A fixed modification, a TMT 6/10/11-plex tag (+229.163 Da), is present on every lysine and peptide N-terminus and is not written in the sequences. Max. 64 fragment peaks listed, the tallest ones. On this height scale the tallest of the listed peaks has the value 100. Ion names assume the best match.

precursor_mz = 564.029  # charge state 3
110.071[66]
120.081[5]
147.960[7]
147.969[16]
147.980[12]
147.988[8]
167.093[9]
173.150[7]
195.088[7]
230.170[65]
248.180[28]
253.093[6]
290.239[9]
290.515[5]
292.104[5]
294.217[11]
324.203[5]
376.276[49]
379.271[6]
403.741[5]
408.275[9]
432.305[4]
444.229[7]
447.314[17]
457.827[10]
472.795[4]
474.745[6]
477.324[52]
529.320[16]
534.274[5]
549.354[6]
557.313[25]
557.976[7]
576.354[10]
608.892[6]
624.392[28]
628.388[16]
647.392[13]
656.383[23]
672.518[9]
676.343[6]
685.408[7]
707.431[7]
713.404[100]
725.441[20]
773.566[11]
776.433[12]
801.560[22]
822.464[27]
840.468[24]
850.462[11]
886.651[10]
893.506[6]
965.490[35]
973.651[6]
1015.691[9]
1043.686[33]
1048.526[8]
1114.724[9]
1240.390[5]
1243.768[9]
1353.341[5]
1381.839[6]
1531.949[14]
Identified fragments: 230.17 (whole tag); 294.22 (b(1)++); 324.20 (y(4)++); 376.28 (y(1)); 447.31 (y(2)); 457.83 (b(4)++); 549.35 (b(6)-NH3++); 576.35 (y(3)); 647.39 (y(4)); 672.52 (a(2)); 773.57 (a(3)); 776.43 (y(5)); 801.56 (b(3)); 1015.69 (a(5)); 1043.69 (b(5)); 1114.72 (b(6)); 1243.77 (b(7))
Proposed peptide: KLTLEAEAK (very strong, 99%)
Chemical formula: C68[13C]12H139N14[15N]3O21; Matched intensity: 30%; Bonds covered: 7 of 8; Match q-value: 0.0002; Source protein: Dystonin (DST, A0A8I3NGF3); Location: 1220-1228; Residues the ladder does not order: L2-T3

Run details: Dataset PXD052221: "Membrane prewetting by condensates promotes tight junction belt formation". Derived from Canis lupus familiaris. Sample details: strain: MDCK-II. Peptides were produced with trypsin as the protease. Instrument = Orbitrap Fusion Lumos.